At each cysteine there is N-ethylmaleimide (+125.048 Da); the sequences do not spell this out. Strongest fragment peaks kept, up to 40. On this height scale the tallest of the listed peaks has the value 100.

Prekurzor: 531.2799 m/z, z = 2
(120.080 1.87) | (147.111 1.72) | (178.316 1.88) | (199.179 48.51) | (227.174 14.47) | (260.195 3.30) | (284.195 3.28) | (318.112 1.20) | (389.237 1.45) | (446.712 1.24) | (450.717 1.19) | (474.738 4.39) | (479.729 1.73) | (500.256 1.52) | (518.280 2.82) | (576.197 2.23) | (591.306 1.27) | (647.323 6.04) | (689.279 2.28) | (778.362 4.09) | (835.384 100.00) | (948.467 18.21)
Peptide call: LLGMEEELK - 99%
Theoretical neutral mass: 1060.5474 Da | Neutral mass: 1060.545 Da
Matched peaks: 835.38 -> y(7), 199.18 -> a(2), 948.47 -> y(8), 227.17 -> b(2), 647.32 -> y(5), 474.74 -> y(8)++, 778.36 -> y(6), 260.20 -> y(2), 284.20 -> b(3), 518.28 -> y(4), 147.11 -> y(1), 389.24 -> y(3), 318.11 -> internal GME

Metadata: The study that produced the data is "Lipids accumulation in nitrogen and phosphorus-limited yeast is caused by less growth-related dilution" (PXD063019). The study covers Yarrowia lipolytica and Rhodotorula toruloides. Sample details: strain: IFO0880; material: cells; method: label-free data-dependent acquisition, Orbitrap Fusion Lumos. Digestion was done with trypsin. Fragmentation was done with HCD.